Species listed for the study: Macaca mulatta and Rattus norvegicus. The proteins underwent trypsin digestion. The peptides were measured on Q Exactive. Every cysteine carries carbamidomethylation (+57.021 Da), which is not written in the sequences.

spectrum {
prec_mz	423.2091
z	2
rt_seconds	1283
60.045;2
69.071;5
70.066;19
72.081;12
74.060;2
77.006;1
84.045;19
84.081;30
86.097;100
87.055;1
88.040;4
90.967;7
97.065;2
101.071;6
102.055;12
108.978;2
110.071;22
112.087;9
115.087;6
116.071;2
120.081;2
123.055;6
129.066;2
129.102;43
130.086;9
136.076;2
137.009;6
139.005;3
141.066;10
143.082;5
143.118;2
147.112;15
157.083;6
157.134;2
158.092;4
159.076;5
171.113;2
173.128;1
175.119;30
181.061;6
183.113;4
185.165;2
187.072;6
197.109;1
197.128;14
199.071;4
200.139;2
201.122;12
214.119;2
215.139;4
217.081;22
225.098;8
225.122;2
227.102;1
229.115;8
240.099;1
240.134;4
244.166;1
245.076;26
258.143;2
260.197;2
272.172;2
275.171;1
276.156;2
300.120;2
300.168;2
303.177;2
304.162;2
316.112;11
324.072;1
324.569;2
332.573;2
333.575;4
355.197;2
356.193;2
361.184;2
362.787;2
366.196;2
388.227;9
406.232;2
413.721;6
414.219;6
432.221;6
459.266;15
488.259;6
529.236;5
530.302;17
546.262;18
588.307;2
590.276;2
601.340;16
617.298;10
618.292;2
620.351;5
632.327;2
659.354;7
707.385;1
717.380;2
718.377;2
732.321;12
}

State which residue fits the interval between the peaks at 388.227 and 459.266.
Difference 71.039, in line with alanine (A) (residue mass 71.037).

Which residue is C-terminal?
R, arginine.

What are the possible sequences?
DEAAAAAAR [0.99]

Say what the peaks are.
| m/z | ion |
|---|---|
| 175.119 | y1+ +R |
| 388.227 | y4+ +AAA |
| 459.266 | y5+ +A |
| 530.302 | y6+ +A |
| 601.340 | y7+ +A |
| 245.076 | b2+ +DE |
| 316.112 | b3+ +A |
| 158.092 | y1-NH3+ |
| 300.168 | y3-NH3+ |
| 88.040 | a1+ |
| 217.081 | a2+ |
| 214.119 | int. AAA |
| 84.045 | imm(E-H2O) |
| 102.055 | imm(E) |
| 112.087 | imm(R-NH3) |

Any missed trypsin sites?
Missed cleavages: none.

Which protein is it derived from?
Hyaluronan binding protein 4 (HABP4, A0A5F7ZB11, Macaca mulatta), residues 59 to 67.

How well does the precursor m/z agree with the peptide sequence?
Calculated m/z 423.2092 implies an error of -0.3 ppm.